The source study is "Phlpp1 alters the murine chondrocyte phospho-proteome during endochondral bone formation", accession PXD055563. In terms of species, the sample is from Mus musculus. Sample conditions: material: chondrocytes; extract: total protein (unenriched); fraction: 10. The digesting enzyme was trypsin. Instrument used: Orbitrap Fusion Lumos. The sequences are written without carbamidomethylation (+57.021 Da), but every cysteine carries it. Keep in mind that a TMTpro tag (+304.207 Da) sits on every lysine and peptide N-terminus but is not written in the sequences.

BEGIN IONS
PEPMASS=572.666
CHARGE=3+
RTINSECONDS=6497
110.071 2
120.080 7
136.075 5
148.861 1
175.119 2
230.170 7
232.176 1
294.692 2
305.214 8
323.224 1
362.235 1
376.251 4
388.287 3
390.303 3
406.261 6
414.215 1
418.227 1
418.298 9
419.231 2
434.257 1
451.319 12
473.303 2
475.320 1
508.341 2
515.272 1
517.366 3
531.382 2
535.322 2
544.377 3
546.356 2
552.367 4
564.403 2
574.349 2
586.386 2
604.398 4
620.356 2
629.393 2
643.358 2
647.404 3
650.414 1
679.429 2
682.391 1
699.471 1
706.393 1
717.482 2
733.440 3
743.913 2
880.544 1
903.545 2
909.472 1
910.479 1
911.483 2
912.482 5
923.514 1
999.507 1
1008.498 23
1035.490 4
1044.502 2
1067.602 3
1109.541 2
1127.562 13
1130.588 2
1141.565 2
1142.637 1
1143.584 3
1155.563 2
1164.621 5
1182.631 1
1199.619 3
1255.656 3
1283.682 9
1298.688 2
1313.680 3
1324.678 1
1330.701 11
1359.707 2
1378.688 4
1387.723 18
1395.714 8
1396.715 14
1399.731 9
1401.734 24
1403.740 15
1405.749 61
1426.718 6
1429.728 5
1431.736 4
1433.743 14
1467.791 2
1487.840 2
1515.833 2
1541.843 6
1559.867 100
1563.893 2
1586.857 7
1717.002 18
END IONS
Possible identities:
1. LVSLYFDTK, carrying a sodium ion in place of a proton (+21.982 Da) at an undetermined site (confidence 40%)
Neutral mass: 1714.976 Da
Labelled peaks: 120.080 immonium F, 136.075 immonium Y, 305.214 intact tag, 390.303 a1, 418.298 b1, 451.319 y1, 517.366 b2, 552.367 y2, 586.386 b3-H2O, 604.398 b3, 699.471 b4-H2O, 717.482 b4, 880.544 b5, 999.507 y5, 1164.621 b7, 1199.619 y7, 1298.688 y8